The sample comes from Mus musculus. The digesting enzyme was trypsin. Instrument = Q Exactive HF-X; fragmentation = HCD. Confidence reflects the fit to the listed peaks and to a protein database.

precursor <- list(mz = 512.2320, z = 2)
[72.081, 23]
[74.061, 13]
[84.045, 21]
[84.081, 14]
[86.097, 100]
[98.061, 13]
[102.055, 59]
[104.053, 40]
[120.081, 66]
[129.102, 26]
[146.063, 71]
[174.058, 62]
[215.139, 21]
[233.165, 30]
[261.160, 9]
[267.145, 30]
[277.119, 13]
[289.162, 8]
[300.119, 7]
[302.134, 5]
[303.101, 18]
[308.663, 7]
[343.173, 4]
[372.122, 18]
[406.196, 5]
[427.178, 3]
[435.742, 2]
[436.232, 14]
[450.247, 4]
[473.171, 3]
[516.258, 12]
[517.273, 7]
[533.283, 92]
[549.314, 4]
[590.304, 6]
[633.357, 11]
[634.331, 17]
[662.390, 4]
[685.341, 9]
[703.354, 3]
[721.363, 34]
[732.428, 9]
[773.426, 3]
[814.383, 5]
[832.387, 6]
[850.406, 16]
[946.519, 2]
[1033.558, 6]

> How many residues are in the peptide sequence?
Peptide length = 8 residues.

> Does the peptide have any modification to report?
Yes. Modification(s): acetylation on the N-terminus.

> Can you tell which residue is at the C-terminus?
Arginine [R].

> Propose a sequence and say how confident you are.
[Acetyl]-MESTPFNR (confidence 99%)

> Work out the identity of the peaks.
74.061	Imm-T
84.045	Imm-E-H2O
102.055	Imm-E
104.053	Imm-M
120.081	Imm-F
146.063	a1
174.058	b1
267.145	y4++
289.162	y2
303.101	b2
308.663	y5-H2O++
372.122	b3-H2O
436.232	y3
473.171	b4-H2O
516.258	y4-NH3
533.283	y4
634.331	y5
703.354	y6-H2O
721.363	y6
832.387	y7-H2O
850.406	y7
Likely also present: LFEISDVVVKDSGK/3 at m/z 512.62, with b2 261.160, y4 406.196, y6 633.357, y7 732.428, y9 946.519, y10 1033.558